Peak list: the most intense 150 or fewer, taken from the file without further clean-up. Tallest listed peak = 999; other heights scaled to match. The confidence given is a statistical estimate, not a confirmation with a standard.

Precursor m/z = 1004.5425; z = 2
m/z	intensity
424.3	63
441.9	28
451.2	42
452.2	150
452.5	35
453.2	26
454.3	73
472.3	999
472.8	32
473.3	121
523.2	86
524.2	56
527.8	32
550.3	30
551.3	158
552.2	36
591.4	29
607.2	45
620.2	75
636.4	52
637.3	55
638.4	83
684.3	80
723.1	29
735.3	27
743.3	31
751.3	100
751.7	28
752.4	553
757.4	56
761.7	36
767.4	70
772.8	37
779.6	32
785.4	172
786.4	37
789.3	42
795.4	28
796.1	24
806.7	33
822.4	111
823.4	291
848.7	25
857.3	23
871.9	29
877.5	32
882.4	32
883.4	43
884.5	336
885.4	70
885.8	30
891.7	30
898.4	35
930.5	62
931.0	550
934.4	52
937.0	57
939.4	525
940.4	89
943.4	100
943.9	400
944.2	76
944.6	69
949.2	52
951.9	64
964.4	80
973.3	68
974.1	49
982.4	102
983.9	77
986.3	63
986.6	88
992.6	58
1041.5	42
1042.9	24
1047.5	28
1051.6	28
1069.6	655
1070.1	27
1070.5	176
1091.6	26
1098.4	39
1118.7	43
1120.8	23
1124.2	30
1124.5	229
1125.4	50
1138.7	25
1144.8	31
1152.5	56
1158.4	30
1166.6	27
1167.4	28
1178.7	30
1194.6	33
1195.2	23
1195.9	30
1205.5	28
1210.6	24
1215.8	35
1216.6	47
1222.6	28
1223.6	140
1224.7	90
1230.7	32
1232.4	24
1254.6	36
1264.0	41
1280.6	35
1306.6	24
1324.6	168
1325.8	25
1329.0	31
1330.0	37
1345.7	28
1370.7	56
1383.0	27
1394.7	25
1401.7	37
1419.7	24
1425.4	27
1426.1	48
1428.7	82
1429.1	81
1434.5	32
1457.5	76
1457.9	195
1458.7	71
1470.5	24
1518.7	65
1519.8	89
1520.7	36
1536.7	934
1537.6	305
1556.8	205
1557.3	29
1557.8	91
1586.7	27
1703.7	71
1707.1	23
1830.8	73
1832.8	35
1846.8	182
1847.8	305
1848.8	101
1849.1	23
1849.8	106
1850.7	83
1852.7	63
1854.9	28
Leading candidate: (+304.21)-FVSFVNAPGTPDPTVR, secure
Modifications: a TMTpro tag on the N-terminus | Chemical formula: C86[13C]7H143N21[15N]2O26 | Share of listed intensity explained: 46% | Bonds covered: 8 of 15 | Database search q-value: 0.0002 | Protein: assimilatory sulfite reductase (ferredoxin) (KY5_2545, A0A291Q7V3) | Position in protein: 819-834 | Observed mass: 2007.070 Da | Order taken from the database: F4-V5, N6-A7, G9-T10, P11-D12, P13-R16
Assigned peaks: y4 at 472.3, y6 at 684.3, y9 at 939.4, y11 at 1124.5, y13 at 1370.7, y14 at 1457.9, y15 at 1556.8, b1 at 452.2, b2 at 551.3, b3 at 638.4, b5 at 884.5, b7 at 1069.6, b8 at 1166.6, b10 at 1324.6, b12 at 1536.7, y10-H2O at 992.6, b3-H2O at 620.2, b7-H2O at 1051.6, b10-H2O at 1306.6, b12-H2O at 1518.7, b12-NH3 at 1519.8, a1 at 424.3, a2 at 523.2, a4 at 757.4, a7 at 1041.5, y7 or b4 at 785.4, y12 or b9 at 1223.6, b2 isotope at 552.2, b5 isotope at 885.4, y9 isotope at 940.4, y11 isotope at 1125.4, b12-NH3 isotope at 1520.7, b12 isotope at 1537.6

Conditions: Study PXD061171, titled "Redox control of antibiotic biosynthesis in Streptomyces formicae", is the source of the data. The sample was sourced from Streptomyces formicae. Conditions of this sample: material: whole-cell biomass; medium: SFM agar; time: 5 days growth. Proteolysis was carried out with trypsin. The fragmentation method was CID, and the measurements were made on Orbitrap Eclipse. The fragment scans are low resolution (about ±0.5 m/z).